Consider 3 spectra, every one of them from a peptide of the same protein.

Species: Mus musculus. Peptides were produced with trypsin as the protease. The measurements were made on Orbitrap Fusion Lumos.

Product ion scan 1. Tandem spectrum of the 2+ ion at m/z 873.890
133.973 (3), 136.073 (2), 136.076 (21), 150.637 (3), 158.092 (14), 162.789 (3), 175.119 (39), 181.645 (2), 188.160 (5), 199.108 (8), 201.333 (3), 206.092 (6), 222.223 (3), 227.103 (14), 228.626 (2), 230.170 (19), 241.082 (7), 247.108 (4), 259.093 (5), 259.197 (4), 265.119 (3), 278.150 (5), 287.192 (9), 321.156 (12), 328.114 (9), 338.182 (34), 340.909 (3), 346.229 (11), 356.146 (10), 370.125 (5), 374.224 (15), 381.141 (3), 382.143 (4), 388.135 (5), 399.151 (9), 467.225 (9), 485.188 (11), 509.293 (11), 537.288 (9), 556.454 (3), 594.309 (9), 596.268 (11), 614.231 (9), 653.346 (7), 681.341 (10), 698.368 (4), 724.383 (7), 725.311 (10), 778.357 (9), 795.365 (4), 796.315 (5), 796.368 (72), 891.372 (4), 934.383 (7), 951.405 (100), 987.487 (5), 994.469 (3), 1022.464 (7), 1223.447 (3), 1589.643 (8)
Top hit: (tmt)-GSYGSDPEEEEYR
Conf.: secure
Not ruled out: n/a
Identified fragments: immonium Y = 136.076; y1-NH3 = 158.092; y1 = 175.119; internal PE-CO = 199.108; internal PE = 227.103; intact tag = 230.170; internal EE-H2O = 241.082; internal EE = 259.093; a1 = 259.197; b1 = 287.192; y2-NH3 = 321.156; y2 = 338.182; a2 = 346.229; internal PEE = 356.146; internal EEE-H2O = 370.125; b2 = 374.224; internal EEE = 388.135; y3 = 467.225; internal PEEE = 485.188; a3 = 509.293; b3 = 537.288; b4 = 594.309; y4 = 596.268; internal PEEEE = 614.231; a5 = 653.346; b5 = 681.341; y5 = 725.311; b6-H2O = 778.357; b6 = 796.368; y7-NH3 = 934.383; y7 = 951.405; a8 = 994.469; b8 = 1022.464

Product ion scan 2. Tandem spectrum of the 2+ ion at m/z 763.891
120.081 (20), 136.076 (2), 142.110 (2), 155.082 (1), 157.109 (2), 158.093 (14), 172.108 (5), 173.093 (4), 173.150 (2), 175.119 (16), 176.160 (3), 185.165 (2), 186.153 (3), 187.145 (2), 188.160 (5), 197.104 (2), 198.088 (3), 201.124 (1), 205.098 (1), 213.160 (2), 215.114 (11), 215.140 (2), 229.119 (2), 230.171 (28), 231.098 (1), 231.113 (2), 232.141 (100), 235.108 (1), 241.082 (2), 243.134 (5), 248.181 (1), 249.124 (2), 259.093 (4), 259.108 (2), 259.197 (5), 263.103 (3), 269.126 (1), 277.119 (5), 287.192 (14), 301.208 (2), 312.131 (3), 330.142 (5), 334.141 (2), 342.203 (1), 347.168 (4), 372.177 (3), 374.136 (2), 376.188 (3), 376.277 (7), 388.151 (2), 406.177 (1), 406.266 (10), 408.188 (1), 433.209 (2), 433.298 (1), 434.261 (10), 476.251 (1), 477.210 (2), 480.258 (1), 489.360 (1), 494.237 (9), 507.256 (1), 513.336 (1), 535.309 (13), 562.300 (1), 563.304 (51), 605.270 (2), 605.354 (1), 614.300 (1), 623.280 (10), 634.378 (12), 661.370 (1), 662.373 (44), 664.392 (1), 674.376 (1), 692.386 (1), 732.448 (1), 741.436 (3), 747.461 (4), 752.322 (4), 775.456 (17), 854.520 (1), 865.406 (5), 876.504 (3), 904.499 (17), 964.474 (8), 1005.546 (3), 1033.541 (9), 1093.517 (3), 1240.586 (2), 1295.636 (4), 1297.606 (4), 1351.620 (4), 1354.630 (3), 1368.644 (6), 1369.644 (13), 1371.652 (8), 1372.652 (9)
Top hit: (tmt)-GFEVIEEFDGR
Conf.: secure
Not ruled out: n/a
Identified fragments: immonium F = 120.081; y1-H2O = 157.109; y1-NH3 = 158.093; y1 = 175.119; internal VI-CO = 185.165; internal EV-CO = 201.124; internal VI = 213.160; y2-NH3 = 215.114; internal IE-CO = 215.140; internal EV = 229.119; intact tag = 230.171; internal EE-CO = 231.098; y2 = 232.141; internal FD-CO = 235.108; internal EE-H2O = 241.082; internal IE = 243.134; internal FE-CO = 249.124; internal EE = 259.093; internal FE-H2O = 259.108; a1 = 259.197; internal FD = 263.103; internal FE = 277.119; b1 = 287.192; y3-NH3 = 330.142; internal EVI = 342.203; y3 = 347.168; internal IEE = 372.177; internal FEV = 376.188; a2 = 406.266; y7(2+) = 433.209; b2 = 434.261; y4-NH3 = 477.210; y4 = 494.237; a3 = 535.309; b3 = 563.304; y5-H2O = 605.270; y5 = 623.280; a4 = 634.378; b4 = 662.373; a5 = 747.461; y6 = 752.322; b5 = 775.456; y7 = 865.406; a6 = 876.504; b6 = 904.499; y8 = 964.474; a7 = 1005.546; b7 = 1033.541; y9 = 1093.517; y10 = 1240.586; b9 = 1295.636

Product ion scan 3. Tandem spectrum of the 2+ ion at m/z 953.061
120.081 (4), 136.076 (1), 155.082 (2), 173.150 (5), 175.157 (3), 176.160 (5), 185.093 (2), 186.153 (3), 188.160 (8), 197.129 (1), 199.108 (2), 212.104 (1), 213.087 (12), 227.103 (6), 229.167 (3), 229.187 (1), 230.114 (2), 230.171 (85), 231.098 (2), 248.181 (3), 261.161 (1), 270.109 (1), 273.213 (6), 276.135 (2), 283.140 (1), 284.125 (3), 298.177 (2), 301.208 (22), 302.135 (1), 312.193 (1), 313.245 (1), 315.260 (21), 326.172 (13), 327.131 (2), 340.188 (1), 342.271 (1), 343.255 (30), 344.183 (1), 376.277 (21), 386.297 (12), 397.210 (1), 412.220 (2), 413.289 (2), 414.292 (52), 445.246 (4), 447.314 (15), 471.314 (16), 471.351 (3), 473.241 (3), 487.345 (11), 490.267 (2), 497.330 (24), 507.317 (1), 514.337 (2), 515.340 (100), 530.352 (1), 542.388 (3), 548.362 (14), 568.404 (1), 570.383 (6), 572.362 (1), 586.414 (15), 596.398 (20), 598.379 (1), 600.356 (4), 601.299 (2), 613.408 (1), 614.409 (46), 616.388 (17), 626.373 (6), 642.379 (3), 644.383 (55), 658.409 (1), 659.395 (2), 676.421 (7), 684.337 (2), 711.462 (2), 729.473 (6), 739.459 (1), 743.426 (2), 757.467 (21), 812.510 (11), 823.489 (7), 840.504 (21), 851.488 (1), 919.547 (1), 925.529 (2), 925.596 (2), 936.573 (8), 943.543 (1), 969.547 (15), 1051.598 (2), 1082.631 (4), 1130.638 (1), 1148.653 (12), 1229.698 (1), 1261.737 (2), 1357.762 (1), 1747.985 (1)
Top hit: (tmt)-LATELPDLFQTAK(tmt)
Conf.: secure
Not ruled out: n/a
Identified fragments: immonium F = 120.081; internal PD-CO = 185.093; internal QT-H2O = 212.104; internal PD = 213.087; internal QT = 230.114; intact tag = 230.171; internal TE = 231.098; internal LF = 261.161; internal FQ = 276.135; internal ATE-H2O = 284.125; internal ATE = 302.135; a1 = 315.260; internal LPD = 326.172; internal ELP = 340.188; b1 = 343.255; internal TEL = 344.183; y1 = 376.277; a2 = 386.297; b2 = 414.292; y2 = 447.314; internal PDLF = 473.241; a3 = 487.345; internal LFQT = 490.267; b3-H2O = 497.330; b3 = 515.340; y3-H2O = 530.352; y3 = 548.362; internal PDLFQ = 601.299; a4 = 616.388; b4-H2O = 626.373; b4 = 644.383; y4-H2O = 658.409; y4-NH3 = 659.395; y4 = 676.421; a5 = 729.473; b5-H2O = 739.459; b5 = 757.467; y5 = 823.489; y6-NH3 = 919.547; y6 = 936.573; b7 = 969.547; y7 = 1051.598; b8 = 1082.631; y8-H2O = 1130.638; y8 = 1148.653; b9 = 1229.698; y9 = 1261.737; b10 = 1357.762

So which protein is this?
Tight junction protein 2 (Tjp2, Q9Z0U1).

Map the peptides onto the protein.
GFEVIEEFDGR (116-126), LATELPDLFQTAK (729-741), GSYGSDPEEEEYR (1132-1144).

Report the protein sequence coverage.
A total of 37 of 1167 residues (3%).